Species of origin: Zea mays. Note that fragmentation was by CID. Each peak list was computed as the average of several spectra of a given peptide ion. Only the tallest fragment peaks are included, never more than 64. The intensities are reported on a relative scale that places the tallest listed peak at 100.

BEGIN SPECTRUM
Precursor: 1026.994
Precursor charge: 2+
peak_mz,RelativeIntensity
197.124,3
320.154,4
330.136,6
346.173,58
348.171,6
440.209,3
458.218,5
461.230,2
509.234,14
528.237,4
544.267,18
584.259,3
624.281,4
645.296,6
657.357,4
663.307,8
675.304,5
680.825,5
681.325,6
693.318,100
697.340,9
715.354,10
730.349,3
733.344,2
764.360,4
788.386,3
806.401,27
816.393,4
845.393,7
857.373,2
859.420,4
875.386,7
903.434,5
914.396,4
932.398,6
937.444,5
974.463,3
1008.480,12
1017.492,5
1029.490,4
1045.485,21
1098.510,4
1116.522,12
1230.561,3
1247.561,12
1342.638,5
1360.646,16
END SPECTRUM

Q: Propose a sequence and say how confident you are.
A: EASVASGLC[Carbamidomethyl]GIAMLPSYPVM
Estimated probability: 99%

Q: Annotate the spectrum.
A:
  693.318 y6
  346.173 y3
  806.401 y7
  1045.485 b11
  544.267 internal PSYPV
  1360.646 b14
  509.234 y4
  1008.480 y9
  1116.522 b12
  1247.561 b13
  715.354 b8
  697.340 b8-H2O
  875.386 b9
  932.398 b10
  1342.638 b14-H2O
  937.444 y8
  675.304 y6-H2O
  1017.492 a11
  458.218 b5
  1098.510 b12-H2O
  914.396 b10-H2O
  788.386 y7-H2O
  584.259 b7-H2O
  197.124 internal PV
  440.209 b5-H2O
  857.373 b9-H2O
  461.230 internal LPSY

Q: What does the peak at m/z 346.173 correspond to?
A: At m/z 346.173: y3, corresponding to the last 3 residues (PVM), charge 1+.

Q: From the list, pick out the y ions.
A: y3, y4, y6, y7, y8 and y9.

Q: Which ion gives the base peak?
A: The annotation at m/z 693.318 is y6, which stands for the last 6 residues (PSYPVM), charge 1+.

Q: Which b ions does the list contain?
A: b5, b8, b9, b10, b11, b12, b13 and b14.